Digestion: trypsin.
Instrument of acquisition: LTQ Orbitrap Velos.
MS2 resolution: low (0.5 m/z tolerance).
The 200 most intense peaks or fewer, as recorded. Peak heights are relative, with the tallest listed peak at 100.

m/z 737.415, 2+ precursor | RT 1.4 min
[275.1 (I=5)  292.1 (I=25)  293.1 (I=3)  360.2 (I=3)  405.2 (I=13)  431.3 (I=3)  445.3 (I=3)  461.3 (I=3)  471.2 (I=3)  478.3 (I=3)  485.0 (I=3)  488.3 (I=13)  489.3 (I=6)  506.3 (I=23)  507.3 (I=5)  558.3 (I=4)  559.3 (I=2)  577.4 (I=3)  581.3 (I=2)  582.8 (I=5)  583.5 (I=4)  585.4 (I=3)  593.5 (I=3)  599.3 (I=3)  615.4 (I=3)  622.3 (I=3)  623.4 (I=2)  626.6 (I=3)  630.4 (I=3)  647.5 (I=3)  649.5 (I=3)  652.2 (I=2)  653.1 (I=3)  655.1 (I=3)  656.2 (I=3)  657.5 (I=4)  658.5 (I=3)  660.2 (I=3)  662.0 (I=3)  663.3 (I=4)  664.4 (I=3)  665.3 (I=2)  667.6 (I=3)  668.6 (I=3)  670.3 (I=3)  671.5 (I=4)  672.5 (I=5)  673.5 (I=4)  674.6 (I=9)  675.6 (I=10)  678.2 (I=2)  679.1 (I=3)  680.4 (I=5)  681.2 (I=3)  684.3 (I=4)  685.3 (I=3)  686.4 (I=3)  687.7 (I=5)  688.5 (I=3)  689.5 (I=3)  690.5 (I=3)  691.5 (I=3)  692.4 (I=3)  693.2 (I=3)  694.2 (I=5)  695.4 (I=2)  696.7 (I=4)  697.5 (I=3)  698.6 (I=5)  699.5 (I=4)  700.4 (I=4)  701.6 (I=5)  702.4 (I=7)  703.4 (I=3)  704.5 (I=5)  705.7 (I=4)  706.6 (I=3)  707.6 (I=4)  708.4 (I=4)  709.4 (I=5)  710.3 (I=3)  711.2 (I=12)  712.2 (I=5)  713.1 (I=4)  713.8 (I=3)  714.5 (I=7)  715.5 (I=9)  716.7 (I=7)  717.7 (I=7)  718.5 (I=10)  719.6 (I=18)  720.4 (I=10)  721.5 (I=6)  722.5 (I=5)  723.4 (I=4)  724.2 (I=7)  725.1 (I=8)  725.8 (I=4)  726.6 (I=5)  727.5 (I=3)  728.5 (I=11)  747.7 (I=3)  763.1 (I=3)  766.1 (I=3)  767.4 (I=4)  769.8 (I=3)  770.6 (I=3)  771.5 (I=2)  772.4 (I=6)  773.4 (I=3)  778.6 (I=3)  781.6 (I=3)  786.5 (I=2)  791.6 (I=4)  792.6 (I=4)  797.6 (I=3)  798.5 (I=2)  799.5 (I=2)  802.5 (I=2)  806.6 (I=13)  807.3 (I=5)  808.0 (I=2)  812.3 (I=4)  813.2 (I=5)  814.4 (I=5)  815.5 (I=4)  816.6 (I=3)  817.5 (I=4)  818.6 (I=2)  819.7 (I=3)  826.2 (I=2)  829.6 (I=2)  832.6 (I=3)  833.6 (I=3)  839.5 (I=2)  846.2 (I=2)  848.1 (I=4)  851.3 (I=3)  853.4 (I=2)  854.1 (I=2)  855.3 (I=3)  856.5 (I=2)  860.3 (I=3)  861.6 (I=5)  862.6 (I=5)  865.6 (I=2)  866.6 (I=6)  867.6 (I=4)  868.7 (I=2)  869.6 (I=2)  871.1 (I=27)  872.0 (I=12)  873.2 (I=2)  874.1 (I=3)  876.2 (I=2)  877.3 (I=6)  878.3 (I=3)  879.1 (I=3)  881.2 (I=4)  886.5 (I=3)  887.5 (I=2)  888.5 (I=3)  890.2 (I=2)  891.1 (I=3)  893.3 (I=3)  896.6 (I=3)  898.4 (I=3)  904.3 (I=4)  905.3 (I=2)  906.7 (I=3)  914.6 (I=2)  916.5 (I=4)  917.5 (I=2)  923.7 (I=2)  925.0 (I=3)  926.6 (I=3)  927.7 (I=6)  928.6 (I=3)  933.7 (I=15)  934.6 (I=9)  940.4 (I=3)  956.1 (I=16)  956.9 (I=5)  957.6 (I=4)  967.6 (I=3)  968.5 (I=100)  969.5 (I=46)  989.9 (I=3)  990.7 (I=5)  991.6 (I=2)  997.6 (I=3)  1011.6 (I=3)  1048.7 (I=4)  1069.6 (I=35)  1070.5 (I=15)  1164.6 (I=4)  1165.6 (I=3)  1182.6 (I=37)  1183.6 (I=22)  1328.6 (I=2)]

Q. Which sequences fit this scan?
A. YQLTPVDVINAIK, confident

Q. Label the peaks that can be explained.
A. 968.5 y9, 969.5 y9 13C, 1182.6 y11, 1069.6 y10, 292.1 b2, 506.3 b4, 1183.6 y11 13C, 1070.5 y10 13C, 405.2 b3, 488.3 b4-18, 728.5 precursor-18(2+), 772.4 y7, 507.3 b4 13C, 275.1 b2-17, 558.3 y5, 684.3 b6-18, 445.3 y4, 898.4 b8-18, 773.4 y7 13C

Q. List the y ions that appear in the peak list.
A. y4, y5, y7, y9, y10 and y11.